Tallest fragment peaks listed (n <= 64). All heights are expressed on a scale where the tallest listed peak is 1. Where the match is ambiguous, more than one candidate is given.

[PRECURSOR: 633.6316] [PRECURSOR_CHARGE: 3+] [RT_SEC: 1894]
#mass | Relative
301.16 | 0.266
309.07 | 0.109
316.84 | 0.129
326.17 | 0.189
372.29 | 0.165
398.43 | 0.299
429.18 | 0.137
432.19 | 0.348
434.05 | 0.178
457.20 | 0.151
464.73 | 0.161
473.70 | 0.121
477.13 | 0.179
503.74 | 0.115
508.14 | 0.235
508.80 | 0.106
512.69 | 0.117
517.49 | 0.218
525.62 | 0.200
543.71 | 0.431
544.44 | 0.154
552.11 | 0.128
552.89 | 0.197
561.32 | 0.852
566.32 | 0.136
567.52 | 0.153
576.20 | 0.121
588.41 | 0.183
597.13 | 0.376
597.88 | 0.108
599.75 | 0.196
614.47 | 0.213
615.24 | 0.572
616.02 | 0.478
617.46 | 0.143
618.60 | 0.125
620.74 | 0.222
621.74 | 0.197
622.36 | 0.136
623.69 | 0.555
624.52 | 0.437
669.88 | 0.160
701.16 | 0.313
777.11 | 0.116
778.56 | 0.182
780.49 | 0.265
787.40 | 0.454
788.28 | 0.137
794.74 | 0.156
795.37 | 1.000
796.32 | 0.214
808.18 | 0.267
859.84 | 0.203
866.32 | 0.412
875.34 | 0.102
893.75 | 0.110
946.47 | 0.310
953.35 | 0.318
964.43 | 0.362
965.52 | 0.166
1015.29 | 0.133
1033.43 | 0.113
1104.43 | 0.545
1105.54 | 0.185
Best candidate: YR[Label:13C(6)]PYDSSASAYAENHR[Label:13C(6)], probability 99%
Monoisotopic mass: 1897.8746 Da; Intensity explained: 54%; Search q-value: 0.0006; Protein match: Protein transport protein Sec16A (Sec16a, E9QAT4); Residues: 1215-1230; Organism: Mus musculus; Residues whose order the peaks leave open: Y1-R2, P3-D5, N14-R16
Fragment annotation:
301.16	y2-NH3
309.07	b2-NH3
316.84	y5++
326.17	b2
432.19	y3
464.73	b8-H2O++
473.70	b8++
477.13	y8++
508.14	b9-H2O++
512.69	y9++
517.49	b9++
543.71	b10-H2O++
552.89	b10++
561.32	y4
599.75	y11++
615.24	y5-NH3
669.88	b12++
701.16	b5
787.40	y14++
795.37	y6
796.32	y6 13C
866.32	y7
875.34	b7
946.47	b8
953.35	y8
1033.43	b9
1104.43	b10
1105.54	b10 13C

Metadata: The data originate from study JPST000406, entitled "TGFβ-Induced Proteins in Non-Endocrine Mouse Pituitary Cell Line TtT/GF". Species sampled: Mus musculus. Conditions of this sample: strain: TtT/GF; material: cultured cells; silac mix: vehicle (light) and TGFβ (heavy); fraction: fraction 15. Cleaved with trypsin. Recorded on LTQ Orbitrap. Fragment m/z values are accurate only to about 0.5.